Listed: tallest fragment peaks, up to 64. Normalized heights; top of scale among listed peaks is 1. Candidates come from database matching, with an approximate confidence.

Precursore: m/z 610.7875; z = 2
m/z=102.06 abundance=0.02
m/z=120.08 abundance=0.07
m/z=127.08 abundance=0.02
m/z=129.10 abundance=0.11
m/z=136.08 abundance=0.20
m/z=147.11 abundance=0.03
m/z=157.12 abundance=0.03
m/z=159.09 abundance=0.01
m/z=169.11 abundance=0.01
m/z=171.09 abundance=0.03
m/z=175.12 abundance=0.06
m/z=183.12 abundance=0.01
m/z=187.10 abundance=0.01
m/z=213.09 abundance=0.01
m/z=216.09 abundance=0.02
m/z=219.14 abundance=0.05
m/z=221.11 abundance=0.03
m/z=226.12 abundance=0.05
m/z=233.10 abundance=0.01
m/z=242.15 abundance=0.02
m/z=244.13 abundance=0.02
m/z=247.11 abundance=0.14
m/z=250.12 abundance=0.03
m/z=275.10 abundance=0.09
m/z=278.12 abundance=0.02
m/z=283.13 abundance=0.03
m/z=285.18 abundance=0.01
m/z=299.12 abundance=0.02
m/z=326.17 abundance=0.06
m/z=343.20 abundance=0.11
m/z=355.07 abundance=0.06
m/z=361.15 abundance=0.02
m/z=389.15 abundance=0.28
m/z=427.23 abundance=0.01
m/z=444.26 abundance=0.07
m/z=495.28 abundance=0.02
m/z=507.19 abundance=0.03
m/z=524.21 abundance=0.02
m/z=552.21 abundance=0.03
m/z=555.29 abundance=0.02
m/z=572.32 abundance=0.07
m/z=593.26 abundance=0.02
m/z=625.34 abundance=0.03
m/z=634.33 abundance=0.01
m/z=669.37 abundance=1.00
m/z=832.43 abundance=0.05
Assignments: 175.12 [y1], 444.26 [y4], 572.32 [y5], 669.37 [y6], 832.43 [y7], 275.10 [b2], 389.15 [b3], 552.21 [b4], 427.23 [y4-NH3], 555.29 [y5-NH3], 247.11 [a2], 361.15 [a3], 524.21 [a4], 226.12 [int. PQ], 136.08 [immonium Y]
Hits:
* [-17.0265]-QYNYPQTPAR (0.99)
Elemental formula: C55H77N15O17
Precursor mass error: -1.4 ppm
Backbone bonds with an ion: 6 of 9
Neutral mass: 1219.560 Da
Stretches of unproven order: Q1-Y2, T7-A9

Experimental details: Peptides were produced with trypsin as the protease.